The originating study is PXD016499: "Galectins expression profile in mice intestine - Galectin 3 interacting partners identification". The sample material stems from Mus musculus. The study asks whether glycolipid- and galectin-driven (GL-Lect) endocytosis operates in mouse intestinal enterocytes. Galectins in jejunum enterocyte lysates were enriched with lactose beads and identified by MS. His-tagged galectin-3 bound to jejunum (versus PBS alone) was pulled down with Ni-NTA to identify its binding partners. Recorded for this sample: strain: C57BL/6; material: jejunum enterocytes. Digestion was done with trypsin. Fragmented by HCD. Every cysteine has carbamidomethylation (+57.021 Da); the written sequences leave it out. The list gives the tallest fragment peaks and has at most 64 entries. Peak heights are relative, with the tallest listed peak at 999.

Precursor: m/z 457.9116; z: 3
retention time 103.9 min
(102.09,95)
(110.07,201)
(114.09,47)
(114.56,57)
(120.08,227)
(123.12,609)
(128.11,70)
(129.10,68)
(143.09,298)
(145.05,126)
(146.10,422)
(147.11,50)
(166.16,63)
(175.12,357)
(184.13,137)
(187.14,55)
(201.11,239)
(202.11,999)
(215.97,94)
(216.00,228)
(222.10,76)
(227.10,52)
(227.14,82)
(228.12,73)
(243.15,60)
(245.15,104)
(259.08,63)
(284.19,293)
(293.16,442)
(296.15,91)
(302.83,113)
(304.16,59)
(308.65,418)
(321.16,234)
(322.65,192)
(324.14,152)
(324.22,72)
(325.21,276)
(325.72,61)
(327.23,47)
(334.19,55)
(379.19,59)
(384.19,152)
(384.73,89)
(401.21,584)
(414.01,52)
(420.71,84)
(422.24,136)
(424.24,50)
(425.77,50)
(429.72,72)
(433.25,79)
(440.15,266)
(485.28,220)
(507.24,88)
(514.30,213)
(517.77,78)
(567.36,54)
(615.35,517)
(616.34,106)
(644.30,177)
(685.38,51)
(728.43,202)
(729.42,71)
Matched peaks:
ion	m/z
H immonium	110.07
F immonium	120.08
a1	146.10
y1	175.12
y3(2+)	201.11
PE internal	227.10
a2	293.16
WH-28 internal	296.15
y2	304.16
b2	321.16
b4(2+)	322.65
WH internal	324.14
b5(2+)	379.19
y3-17	384.19
y3	401.21
b6-18(2+)	420.71
y7-18(2+)	424.24
b6(2+)	429.72
y7(2+)	433.25
b3	507.24
y4	514.30
y8-17(2+)	517.77
y5	615.35
b4	644.30
y6	728.43
Candidate peptides: {"[+26.0157]-FFWHLTLPER": "very likely, 85%", "something else": "long shot, 15%"}
Precursor error: -0.4 ppm
Explained intensity: 46%
Backbone bonds with an ion: 8 of 9
Precursor neutral mass: 1370.713 Da